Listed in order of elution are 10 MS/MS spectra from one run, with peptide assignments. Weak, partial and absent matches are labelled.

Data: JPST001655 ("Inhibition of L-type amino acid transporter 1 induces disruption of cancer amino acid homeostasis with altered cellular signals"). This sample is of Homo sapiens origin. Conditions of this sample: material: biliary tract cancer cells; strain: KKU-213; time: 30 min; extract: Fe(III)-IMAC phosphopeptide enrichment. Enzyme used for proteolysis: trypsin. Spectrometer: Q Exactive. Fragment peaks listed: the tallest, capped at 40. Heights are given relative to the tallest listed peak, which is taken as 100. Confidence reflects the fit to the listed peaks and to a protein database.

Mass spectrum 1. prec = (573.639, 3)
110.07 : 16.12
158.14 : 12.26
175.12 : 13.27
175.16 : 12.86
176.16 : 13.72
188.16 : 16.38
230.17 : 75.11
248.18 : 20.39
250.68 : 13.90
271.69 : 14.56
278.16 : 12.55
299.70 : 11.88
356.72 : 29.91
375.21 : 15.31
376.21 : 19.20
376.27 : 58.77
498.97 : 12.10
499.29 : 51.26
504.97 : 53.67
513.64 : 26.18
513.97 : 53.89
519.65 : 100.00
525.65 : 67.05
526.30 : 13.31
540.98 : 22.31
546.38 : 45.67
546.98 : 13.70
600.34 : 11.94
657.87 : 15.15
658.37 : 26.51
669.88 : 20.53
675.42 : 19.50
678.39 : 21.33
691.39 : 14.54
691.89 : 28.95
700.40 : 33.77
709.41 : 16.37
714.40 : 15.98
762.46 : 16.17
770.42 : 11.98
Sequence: (tmt)-RRTS(ph)M(ox)SEGIK(tmt) [fair]; (tmt)-RRT(ph)SM(ox)SEGIK(tmt) [speculative]
Protein: Serine/threonine-protein kinase 35 (STK35, Q8TDR2)
Residues: 494-503
Annotated peaks (top candidate):
376.27	y1
546.38	y3
675.42	y4
762.46	y5
271.69	b2++
356.72	b4-H3PO4++
540.98	p-H3PO4+++
230.17	intact tag

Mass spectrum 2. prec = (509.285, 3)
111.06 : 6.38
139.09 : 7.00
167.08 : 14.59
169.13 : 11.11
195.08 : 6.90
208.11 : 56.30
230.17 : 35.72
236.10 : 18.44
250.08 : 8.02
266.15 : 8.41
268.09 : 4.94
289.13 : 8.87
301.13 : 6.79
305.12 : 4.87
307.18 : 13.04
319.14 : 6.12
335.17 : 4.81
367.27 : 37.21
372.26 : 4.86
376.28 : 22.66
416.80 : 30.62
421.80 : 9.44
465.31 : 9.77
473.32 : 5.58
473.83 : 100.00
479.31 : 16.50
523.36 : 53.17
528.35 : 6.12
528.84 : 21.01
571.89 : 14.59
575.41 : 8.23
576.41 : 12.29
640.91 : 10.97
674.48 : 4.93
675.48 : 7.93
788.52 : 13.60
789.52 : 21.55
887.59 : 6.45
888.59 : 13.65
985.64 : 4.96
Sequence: (ac)-SSS(ph)PVNVK(tmt)K(tmt) [fair]; (ac)-SS(ph)SPVNVK(tmt)K(tmt) [speculative]; (ac)-S(ph)SSPVNVK(tmt)K(tmt) [speculative]
Protein: Heterogeneous nuclear ribonucleoprotein U (HNRNPU, Q00839)
Residues: 2-10
Annotated peaks (top candidate):
376.28	y1
367.27	y2++
416.80	y3++
473.83	y4++
523.36	y5++
571.89	y6++
465.31	y4-NH3++
230.17	intact tag

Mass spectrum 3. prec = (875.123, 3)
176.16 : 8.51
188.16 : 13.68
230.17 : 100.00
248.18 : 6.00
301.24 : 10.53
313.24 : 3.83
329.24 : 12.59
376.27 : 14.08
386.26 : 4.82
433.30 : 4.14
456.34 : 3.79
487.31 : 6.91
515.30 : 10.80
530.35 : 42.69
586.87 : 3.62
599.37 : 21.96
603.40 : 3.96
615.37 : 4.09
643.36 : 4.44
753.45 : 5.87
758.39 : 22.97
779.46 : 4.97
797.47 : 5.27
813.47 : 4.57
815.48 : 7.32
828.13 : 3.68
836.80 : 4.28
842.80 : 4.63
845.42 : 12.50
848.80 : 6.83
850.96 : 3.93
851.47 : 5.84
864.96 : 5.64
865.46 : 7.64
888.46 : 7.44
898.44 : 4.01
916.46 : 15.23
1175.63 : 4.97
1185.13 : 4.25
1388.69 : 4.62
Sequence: (tmt)-VGEQDSAPTQEK(tmt)PTS(ph)PGK(tmt) [fair]; (tmt)-VGEQDSAPT(ph)QEK(tmt)PTSPGK(tmt) [speculative]
Protein: Sorbin and SH3 domain-containing protein 1 (SORBS1, Q9BX66)
Residues: 336-353
Annotated peaks (top candidate):
376.27	y1
433.30	y2
530.35	y3
329.24	b1
386.26	b2
515.30	b3
643.36	b4
758.39	b5
845.42	b6
916.46	b7
864.96	b12++
599.37	y4-H3PO4
797.47	y6-H3PO4
898.44	b7-H2O
301.24	a1
487.31	a3
615.37	a4
888.46	a7
813.47	int. PTQEK(tmt)
230.17	intact tag
865.46	b12++ iso1

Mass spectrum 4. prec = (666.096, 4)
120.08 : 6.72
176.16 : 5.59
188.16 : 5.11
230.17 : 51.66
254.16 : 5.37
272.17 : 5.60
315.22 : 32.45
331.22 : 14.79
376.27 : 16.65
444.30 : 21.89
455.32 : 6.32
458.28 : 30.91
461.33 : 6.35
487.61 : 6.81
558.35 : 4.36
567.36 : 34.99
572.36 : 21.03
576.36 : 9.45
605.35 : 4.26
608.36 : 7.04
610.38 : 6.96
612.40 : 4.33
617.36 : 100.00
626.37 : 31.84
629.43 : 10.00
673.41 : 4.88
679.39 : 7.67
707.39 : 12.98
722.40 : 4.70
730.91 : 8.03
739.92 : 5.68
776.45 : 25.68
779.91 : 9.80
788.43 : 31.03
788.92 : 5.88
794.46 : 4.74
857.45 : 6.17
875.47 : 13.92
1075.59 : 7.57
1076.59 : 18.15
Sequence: (tmt)-TLQTDSIDSFETQRT(ph)PRK(tmt) [tentative]; (tmt)-TLQTDSIDS(ph)FETQRTPRK(tmt) [speculative]; (tmt)-TLQTDSIDSFET(ph)QRTPRK(tmt) [speculative]
Protein: Retinoblastoma-associated protein (RB1, P06400)
Residues: 342-359
Annotated peaks (top candidate):
376.27	y1
629.43	y3
315.22	y3++
331.22	b1
444.30	b2
572.36	b3
673.41	b4
788.43	b5
875.47	b6
612.40	y3-NH3
1076.59	y6-H2O
730.91	y10-H3PO4++
857.45	b6-H2O
120.08	immonium F
230.17	intact tag

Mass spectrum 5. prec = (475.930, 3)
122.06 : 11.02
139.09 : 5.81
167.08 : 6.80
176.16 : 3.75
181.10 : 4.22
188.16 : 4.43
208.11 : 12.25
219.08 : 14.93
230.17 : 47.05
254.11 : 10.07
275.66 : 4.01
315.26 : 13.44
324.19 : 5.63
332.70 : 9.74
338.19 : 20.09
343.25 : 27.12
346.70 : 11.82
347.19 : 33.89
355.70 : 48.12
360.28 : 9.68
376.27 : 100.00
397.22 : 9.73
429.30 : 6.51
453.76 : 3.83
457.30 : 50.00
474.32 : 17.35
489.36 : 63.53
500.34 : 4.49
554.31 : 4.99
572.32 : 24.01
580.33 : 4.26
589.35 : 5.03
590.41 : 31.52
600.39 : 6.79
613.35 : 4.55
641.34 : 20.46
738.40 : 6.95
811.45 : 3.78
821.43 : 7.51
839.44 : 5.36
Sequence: (tmt)-LNDS(ph)PTLK(tmt) [firm]
PTMs: a TMT 6/10/11-plex tag on the N-terminus, phosphorylation on S4 and a TMT 6/10/11-plex tag on K8
Protein: Histone-lysine N-methyltransferase SETD2 (SETD2, Q9BYW2)
Residues: 621-628
Annotated peaks:
376.27	y1
489.36	y2
590.41	y3
343.25	b1
457.30	b2
572.32	b3
554.31	b3-H2O
641.34	b4-H3PO4
738.40	b5-H3PO4
839.44	b6-H3PO4
315.26	a1
429.30	a2
230.17	intact tag

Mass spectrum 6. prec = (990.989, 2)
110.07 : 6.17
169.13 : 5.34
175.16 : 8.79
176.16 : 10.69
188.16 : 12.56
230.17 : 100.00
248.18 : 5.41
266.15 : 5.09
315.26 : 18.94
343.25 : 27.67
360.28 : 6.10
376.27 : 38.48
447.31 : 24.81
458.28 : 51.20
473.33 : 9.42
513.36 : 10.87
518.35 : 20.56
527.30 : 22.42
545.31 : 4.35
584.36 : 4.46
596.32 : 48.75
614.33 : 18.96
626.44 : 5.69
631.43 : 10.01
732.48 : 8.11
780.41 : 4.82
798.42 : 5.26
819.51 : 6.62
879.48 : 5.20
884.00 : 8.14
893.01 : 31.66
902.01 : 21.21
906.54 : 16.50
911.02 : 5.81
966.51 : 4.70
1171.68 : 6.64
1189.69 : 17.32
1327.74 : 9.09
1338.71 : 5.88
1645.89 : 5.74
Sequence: (tmt)-LDSS(ph)PS(ph)VSSTLAAK(tmt) [fair]; (tmt)-LDSS(ph)PSVS(ph)STLAAK(tmt) [speculative]; (tmt)-LDS(ph)S(ph)PSVSSTLAAK(tmt) [speculative]
Protein: Treacle protein (TCOF1, Q13428)
Residues: 1225-1238
Annotated peaks (top candidate):
376.27	y1
447.31	y2
518.35	y3
631.43	y4
732.48	y5
819.51	y6
906.54	y7
343.25	b1
458.28	b2
545.31	b3
1171.68	y10-H3PO4
527.30	b3-H2O
614.33	b4-H3PO4
315.26	a1
230.17	intact tag

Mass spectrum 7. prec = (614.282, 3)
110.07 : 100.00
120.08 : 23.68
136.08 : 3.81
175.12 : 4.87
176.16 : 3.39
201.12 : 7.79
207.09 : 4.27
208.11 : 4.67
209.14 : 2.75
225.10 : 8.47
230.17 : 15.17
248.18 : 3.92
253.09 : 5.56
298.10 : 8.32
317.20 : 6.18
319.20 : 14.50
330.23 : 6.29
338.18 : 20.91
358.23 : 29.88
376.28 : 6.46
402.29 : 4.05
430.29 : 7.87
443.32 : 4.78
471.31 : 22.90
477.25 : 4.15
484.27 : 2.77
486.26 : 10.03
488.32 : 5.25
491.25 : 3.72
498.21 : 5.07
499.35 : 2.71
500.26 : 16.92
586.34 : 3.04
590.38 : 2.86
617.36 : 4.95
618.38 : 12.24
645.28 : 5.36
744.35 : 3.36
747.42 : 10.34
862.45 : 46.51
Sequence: (tmt)-QIFEDHVFC(cam)HS(ph)L [firm]
PTMs: a TMT 6/10/11-plex tag on the N-terminus, carbamidomethylation on C9 and phosphorylation on S11
Protein: Calcium-binding and coiled-coil domain-containing protein 2 (CALCOCO2, Q13137)
Residues: 435-446
Annotated peaks:
358.23	b1
471.31	b2
618.38	b3
747.42	b4
862.45	b5
500.26	b6++
201.12	y2-H3PO4
338.18	y3-H3PO4
498.21	y4-H3PO4
645.28	y5-H3PO4
744.35	y6-H3PO4
491.25	b6-H2O++
330.23	a1
443.32	a2
590.38	a3
225.10	int. DH-CO
253.09	int. DH
298.10	int. C(cam)H
110.07	immonium H
120.08	immonium F
230.17	intact tag

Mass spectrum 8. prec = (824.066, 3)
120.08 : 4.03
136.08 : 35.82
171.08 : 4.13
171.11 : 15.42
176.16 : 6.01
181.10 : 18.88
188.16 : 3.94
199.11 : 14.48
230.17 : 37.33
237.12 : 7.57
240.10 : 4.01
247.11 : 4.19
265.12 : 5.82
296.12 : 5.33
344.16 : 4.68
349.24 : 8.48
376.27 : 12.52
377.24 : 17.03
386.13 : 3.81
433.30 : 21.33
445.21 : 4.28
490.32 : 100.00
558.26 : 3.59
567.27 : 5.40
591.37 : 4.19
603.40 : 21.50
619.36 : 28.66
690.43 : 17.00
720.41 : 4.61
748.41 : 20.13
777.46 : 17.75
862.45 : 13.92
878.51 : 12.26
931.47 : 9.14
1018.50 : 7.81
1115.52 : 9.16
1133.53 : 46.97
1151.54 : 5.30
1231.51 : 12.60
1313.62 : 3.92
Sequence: (tmt)-FLEENS(ph)SDPTYTSSLGGK(tmt) [tentative]; (tmt)-FLEENSS(ph)DPTYTSSLGGK(tmt) [speculative]
Protein: Ephrin type-B receptor 4 (EPHB4, P54760)
Residues: 764-781
Annotated peaks (top candidate):
376.27	y1
433.30	y2
603.40	y4
690.43	y5
777.46	y6
878.51	y7
377.24	b1
490.32	b2
619.36	b3
748.41	b4
862.45	b5
1231.51	b8
931.47	b6-H3PO4
1018.50	b7-H3PO4
1133.53	b8-H3PO4
349.24	a1
591.37	a3
720.41	a4
171.11	int. LG
181.10	int. PT-H2O
199.11	int. PT
237.12	int. TY-CO
247.11	int. TY-H2O
265.12	int. TY
120.08	immonium F
136.08	immonium Y
230.17	intact tag

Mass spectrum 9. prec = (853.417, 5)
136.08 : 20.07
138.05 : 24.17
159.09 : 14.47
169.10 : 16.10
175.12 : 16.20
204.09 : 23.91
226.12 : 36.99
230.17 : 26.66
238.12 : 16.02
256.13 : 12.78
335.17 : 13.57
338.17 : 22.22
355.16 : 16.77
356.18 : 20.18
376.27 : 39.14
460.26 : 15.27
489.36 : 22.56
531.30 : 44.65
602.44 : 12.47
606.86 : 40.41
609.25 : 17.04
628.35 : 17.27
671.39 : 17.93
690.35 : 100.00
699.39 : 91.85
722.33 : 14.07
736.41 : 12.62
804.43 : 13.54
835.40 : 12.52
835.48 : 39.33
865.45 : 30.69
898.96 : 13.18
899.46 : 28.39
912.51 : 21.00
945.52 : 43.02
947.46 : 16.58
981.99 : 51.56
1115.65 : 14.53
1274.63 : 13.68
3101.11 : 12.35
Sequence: (tmt)-TEAPAPASSTPQEPWPGPTAPS(ph)PTSRPPWAVDPAFAER [tentative]
Annotated peaks:
175.12	y1
690.35	y6
898.96	y16++
460.26	b2
531.30	b3
628.35	b4
699.39	b5
981.99	y18-H3PO4++
671.39	a5
238.12	int. PAS-H2O
256.13	int. PAS
355.16	int. PQE
159.09	immonium W
230.17	intact tag

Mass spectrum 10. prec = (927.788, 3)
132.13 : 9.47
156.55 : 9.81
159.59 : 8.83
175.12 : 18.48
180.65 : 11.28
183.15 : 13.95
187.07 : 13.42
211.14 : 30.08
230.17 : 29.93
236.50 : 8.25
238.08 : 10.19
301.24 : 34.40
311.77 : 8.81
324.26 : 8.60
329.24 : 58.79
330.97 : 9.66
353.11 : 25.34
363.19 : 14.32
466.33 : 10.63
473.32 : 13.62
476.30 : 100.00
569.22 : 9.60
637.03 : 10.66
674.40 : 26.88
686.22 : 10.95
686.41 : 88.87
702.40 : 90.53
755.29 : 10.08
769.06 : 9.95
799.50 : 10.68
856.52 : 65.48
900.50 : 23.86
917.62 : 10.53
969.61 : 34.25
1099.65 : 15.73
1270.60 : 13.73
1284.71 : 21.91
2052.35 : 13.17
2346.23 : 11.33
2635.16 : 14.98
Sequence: (tmt)-VFPEPTES(ph)GDEGEELGLPLLSTR [good]
PTMs: a TMT 6/10/11-plex tag on the N-terminus and phosphorylation on S8
Protein: Telomerase Cajal body protein 1 (WRAP53, Q9BUR4)
Residues: 484-506
Annotated peaks:
175.12	y1
363.19	y3
686.41	y6
799.50	y7
856.52	y8
969.61	y9
1284.71	y12
329.24	b1
476.30	b2
702.40	b4
900.50	b6
1270.60	b10-H3PO4
301.24	a1
674.40	a4
183.15	int. LP-CO
187.07	int. EG
211.14	int. LP
230.17	intact tag